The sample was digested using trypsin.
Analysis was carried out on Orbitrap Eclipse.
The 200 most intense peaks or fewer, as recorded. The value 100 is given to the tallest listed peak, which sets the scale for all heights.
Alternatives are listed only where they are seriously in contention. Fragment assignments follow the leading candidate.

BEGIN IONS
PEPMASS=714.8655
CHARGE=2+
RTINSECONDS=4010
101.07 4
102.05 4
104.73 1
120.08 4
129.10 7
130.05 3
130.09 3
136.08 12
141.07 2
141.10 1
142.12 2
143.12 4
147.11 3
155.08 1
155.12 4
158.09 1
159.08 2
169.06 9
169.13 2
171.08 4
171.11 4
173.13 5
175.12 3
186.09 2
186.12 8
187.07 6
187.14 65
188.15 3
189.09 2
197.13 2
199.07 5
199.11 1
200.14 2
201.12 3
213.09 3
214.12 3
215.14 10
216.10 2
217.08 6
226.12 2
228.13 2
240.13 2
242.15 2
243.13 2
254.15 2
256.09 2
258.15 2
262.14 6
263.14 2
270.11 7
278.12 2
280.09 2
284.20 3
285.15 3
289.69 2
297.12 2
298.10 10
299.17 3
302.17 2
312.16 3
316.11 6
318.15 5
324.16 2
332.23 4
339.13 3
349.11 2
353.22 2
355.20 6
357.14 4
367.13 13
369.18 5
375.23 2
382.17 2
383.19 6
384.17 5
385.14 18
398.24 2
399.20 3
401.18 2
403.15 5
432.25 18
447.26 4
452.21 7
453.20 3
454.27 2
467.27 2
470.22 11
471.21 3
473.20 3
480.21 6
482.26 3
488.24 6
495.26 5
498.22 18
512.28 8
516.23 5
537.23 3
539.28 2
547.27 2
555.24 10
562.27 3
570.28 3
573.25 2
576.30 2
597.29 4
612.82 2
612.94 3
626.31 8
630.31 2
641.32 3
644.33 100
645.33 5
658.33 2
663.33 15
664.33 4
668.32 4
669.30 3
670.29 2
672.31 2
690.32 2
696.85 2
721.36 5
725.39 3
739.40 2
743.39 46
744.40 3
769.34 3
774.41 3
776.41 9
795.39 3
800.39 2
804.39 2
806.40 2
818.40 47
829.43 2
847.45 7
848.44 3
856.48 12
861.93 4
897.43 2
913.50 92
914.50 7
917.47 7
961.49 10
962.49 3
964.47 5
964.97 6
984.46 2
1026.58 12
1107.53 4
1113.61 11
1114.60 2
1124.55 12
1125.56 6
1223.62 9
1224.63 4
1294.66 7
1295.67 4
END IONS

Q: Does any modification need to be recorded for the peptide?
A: Yes, this peptide has deamidation on Q3.

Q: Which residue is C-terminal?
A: That is lysine (K).

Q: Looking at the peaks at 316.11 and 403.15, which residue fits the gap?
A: Spacing 87.04 -> serine (S), residue mass 87.03.

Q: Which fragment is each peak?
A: 644.33 [y6] | 913.50 [y9] | 743.39 [y7] | 385.14 [b4-H2O] | 498.22 [b5-H2O] | 432.25 [y4] | 856.48 [y8] | 1026.58 [y10] | 1113.61 [y11] | 555.24 [b6-H2O] | 298.10 [b3-H2O] | 169.06 [b2-H2O] | 626.31 [y6-H2O] | 270.11 [int(PDG)] | 129.10 [y1-H2O] | 914.50 [y9 iso1] | 488.24 [a5] | 383.19 [int(PDGI)] | 217.08 [int(Q[Deamidated]S)] | 262.14 [y2] | 187.07 [b2] | 316.11 [b3] | 645.33 [y6 iso1] | 173.13 [int(SI-CO)] | 403.15 [b4] | 369.18 [int(VPDG)] | 516.23 [b5] | 199.07 [int(Q[Deamidated]S-H2O)] | 102.05 [a1] | 668.32 [b7-H2O] | 143.12 [int(IG-CO)] | 171.11 [int(IG)] | 312.16 [int(VPD)] | 147.11 [y1] | 213.09 [int(PD)] | 744.40 [y7 iso1] | 201.12 [int(SI)] | 669.30 [b7-NH3] | 725.39 [y7-H2O] | 130.09 [y1-NH3] | 284.20 [int(IGI)] | 258.15 [int(SIG)] | 573.25 [b6] | 197.13 [int(VP)] | 169.13 [int(VP-CO)] | 1114.60 [y11 iso1] | 547.27 [y5] | 375.23 [y3] | 189.09 [int(Q[Deamidated]S-CO)] | 612.82 [y12-H2O++] | 159.08 [a2] | 240.13 [int(SIG-H2O)] | 263.14 [y2 iso1]

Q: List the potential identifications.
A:
1) EGQ[Deamidated]SIGIVPDGIDK (99%)

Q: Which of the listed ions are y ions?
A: y1, y2, y3, y4, y5, y6, y7, y8, y9, y10 and y11.

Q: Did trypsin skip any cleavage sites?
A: Missed sites: 0.